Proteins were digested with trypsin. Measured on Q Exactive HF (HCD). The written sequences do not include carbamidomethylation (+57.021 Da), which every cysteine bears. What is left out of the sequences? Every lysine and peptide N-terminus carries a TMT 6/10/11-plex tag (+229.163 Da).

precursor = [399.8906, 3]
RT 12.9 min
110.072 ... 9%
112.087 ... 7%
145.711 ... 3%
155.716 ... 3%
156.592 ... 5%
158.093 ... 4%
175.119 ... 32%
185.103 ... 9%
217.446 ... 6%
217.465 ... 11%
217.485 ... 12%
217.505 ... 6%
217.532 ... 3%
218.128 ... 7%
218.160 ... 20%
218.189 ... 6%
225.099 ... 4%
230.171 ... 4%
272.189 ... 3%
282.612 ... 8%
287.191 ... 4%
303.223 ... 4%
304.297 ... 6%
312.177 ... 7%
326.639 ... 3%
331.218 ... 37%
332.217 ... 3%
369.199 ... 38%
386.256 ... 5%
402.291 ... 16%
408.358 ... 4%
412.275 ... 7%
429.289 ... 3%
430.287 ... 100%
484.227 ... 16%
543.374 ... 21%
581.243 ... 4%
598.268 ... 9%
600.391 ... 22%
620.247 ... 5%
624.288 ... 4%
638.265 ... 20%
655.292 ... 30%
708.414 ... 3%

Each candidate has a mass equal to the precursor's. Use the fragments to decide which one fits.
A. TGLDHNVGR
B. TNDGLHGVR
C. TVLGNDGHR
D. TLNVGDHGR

Answer C: TVLGNDGHR. For the b and y ions, the match counts are 2 for A, 2 for B, 12 for C and 5 for D.

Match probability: 0.99
Assigned peaks: 110.072: immonium H, 112.087: immonium R-NH3, 156.592: y2++, 158.093: y1-NH3, 175.119: y1, 185.103: y3++, 230.171: intact tag, 303.223: a1, 312.177: y2, 331.218: b1, 369.199: y3, 402.291: a2, 412.275: b2-H2O, 430.287: b2, 484.227: y4, 543.374: b3, 581.243: y5-NH3, 598.268: y5, 600.391: b4, 638.265: y6-NH3, 655.292: y6